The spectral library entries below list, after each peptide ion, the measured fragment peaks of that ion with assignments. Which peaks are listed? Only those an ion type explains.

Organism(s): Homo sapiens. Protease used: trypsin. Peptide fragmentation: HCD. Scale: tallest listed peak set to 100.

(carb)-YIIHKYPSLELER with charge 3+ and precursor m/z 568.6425
136.076 100 Imm-Y
157.096 13 internal-PS-CO
158.092 6 y1-NH3+
173.128 26 internal-SL-CO
175.119 53 y1+
179.081 75 a1+
185.092 6 internal-PS
201.123 13 internal-SL
207.076 64 b1+
223.157 9 internal-IH-CO
251.150 31 internal-IH
266.162 27 internal-HK
304.162 6 y2+
320.161 21 b2+
364.234 5 internal-IIH
379.244 5 internal-IHK
417.246 30 y3+
422.233 5 y7++
429.225 11 internal-HKY
542.307 10 internal-IHKY
546.290 34 y4+
636.341 12 y10++
659.367 20 y5+
746.400 29 y6+
825.455 5 y7-H2O+
843.456 67 y7+
1006.519 47 y8+
1134.623 21 y9+
Certainty: secure

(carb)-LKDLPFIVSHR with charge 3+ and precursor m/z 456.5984
110.072 7 Imm-H
120.081 55 Imm-F
129.102 59 a1+
158.093 6 y1-NH3+
175.119 52 y1+
217.133 4 internal-PF-CO
225.099 5 internal-SH
245.128 13 internal-PF
249.642 6 y4++
285.191 5 b2+
312.179 9 y2+
357.213 12 internal-KDL
382.183 6 y3-NH3+
399.210 70 y3+
428.244 4 y7++
481.251 4 y4-NH3+
496.279 5 b4-NH3+
498.278 100 y4+
513.303 28 b4+
610.353 4 b5+
611.362 43 y5+
757.433 6 b6+
758.424 21 y6+
855.475 12 y7+
Certainty: secure